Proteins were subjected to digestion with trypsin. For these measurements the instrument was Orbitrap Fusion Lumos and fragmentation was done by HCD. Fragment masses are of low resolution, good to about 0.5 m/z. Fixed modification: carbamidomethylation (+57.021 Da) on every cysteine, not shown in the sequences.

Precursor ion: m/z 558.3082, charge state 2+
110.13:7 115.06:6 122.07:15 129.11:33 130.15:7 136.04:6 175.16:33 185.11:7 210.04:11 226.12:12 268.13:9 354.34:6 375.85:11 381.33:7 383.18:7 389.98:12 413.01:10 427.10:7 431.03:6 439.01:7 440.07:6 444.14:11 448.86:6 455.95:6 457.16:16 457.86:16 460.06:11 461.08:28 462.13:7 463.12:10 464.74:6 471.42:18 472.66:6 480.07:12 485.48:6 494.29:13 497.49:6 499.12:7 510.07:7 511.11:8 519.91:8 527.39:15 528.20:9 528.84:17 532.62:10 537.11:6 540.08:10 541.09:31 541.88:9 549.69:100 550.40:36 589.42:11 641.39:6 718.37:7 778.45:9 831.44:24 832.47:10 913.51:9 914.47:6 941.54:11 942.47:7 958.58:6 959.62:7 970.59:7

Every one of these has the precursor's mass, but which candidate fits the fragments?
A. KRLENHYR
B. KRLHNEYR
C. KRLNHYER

A, sequence KRLENHYR. Matched b and y ions per candidate: 11 for A, 9 for B and 6 for C.

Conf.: confident
Ions assigned: 110.13 immonium H; 136.04 immonium Y; 175.16 y1+; 268.13 b2-NH3+; 381.33 b3-NH3+; 389.98 b6++; 471.42 b7++; 494.29 y7++; 527.39 b4+; 549.69 p-H2O++; 589.42 y4+; 641.39 b5+; 718.37 y5+; 778.45 b6+; 831.44 y6+; 832.47 y6+ isotope; 913.51 a7+; 941.54 b7+; 942.47 b7+ isotope; 970.59 y7-NH3+